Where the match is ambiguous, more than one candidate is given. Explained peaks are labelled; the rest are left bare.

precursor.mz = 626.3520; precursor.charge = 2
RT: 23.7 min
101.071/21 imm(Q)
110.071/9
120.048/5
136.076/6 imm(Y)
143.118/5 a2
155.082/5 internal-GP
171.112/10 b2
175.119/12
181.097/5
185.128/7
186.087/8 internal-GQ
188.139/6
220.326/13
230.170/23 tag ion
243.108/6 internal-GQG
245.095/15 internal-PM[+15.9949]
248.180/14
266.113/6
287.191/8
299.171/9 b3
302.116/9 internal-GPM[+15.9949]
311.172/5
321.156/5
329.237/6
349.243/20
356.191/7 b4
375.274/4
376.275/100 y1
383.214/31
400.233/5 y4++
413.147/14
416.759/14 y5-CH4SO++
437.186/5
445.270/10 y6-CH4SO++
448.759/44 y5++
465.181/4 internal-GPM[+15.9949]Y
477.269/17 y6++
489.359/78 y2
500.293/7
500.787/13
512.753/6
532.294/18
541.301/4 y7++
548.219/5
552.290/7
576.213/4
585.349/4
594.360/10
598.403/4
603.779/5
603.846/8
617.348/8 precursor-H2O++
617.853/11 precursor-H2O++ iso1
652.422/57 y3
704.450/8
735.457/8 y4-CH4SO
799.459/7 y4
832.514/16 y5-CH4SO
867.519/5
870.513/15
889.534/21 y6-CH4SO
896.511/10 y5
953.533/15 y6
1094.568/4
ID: LGQGPM[+15.9949]YLK[+229.1629] 99%
Modified residues: oxidation on M6 and a TMT 6/10/11-plex tag on K9
Calculated monoisotopic mass: 1250.6896 Da
Precursor mass error: -0.1 ppm
Source protein: Helix-turn-helix transcriptional regulator (DQK91_01655, A0A6P1ZLK0)
Protein's organism: Oceanidesulfovibrio marinus
Measured neutral mass: 1250.689 Da
Stretches of unproven order: L1-G2

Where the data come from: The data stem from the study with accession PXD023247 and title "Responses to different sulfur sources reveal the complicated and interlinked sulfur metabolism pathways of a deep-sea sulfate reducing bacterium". Sample species: Oceanidesulfovibrio marinus. Recorded for this sample: run type: fraction series; strain: CS1; material: cells. Proteins were subjected to digestion with trypsin. Fragment spectra were generated by HCD and measured on Q Exactive Plus.